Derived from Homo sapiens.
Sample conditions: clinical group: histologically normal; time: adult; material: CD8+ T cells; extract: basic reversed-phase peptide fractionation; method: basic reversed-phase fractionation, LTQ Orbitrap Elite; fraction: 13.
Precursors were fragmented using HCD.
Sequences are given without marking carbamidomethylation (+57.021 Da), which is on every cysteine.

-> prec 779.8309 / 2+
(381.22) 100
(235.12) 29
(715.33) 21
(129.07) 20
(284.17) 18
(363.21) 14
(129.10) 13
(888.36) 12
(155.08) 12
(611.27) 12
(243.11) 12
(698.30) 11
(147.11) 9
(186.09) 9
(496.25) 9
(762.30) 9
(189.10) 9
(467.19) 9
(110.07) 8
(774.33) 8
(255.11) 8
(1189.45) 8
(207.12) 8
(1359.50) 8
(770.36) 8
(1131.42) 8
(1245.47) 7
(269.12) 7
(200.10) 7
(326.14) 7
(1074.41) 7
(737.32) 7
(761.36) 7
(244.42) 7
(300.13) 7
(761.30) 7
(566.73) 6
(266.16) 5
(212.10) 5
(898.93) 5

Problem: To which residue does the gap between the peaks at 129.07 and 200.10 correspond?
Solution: It works out to 71.03, which fits alanine (A) (residue mass 71.04).

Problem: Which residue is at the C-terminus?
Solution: Lysine, K.

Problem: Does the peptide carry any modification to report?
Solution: Nope.

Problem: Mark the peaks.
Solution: 147.11 is y_1+ +K | 284.17 is y_2+ +H | 381.22 is y_3+ +P | 496.25 is y_4+ +D | 611.27 is y_5+ +D | 129.07 is b_2+ +GA | 200.10 is b_3+ +A | 129.10 is y_1-H2O+ | 266.16 is y_2-H2O+ | 363.21 is y_3-H2O+ | 467.19 is b_8-H2O+ | 186.09 is int. AGG | 207.12 is int. PH-CO | 235.12 is int. PH | 243.11 is int. AGGG | 110.07 is imm. H

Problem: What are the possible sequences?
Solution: GAAGGGGGGENYDDPHK
Conf.: 99%